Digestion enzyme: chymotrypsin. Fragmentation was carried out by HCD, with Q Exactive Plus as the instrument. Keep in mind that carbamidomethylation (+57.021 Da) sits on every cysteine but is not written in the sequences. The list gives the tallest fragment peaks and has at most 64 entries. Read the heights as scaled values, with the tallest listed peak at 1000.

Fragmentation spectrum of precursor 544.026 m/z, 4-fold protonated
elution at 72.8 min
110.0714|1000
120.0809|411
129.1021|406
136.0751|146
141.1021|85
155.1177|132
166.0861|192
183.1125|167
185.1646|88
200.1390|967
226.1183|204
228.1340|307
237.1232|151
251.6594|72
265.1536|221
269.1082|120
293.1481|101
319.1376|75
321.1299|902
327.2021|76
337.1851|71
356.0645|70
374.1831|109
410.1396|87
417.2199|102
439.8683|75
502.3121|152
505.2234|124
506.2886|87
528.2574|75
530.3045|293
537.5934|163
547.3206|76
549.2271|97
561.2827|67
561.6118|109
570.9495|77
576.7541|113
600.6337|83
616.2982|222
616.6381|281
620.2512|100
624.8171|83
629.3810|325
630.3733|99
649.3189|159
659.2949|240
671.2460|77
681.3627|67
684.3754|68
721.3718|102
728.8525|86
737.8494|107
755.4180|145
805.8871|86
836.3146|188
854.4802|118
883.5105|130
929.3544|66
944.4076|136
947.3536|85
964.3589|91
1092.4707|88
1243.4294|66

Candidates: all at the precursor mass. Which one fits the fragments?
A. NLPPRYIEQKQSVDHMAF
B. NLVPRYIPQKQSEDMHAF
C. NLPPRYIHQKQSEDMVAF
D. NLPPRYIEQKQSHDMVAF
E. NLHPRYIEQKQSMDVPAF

B fits best. Ion matches (b and y): 8 for A, 14 for B, 5 for C, 6 for D and 4 for E.

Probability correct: 0.99
Peak annotations:
166.0861	y1
237.1232	y2
374.1831	y3
505.2234	y4
620.2512	y5
836.3146	y7
1092.4707	y9
659.2949	y11^2+
439.8683	y11^3+
616.2982	y15^3+
649.3189	y16^3+
228.1340	b2
327.2021	b3
600.6337	b15^3+
947.3536	y8-NH3
200.1390	a2
226.1183	int. PQ
269.1082	int. MH
530.3045	int. PRYI
755.4180	int. PRYIPQ
110.0714	immonium H
120.0809	immonium F
136.0751	immonium Y
616.6381	y15^3+ iso1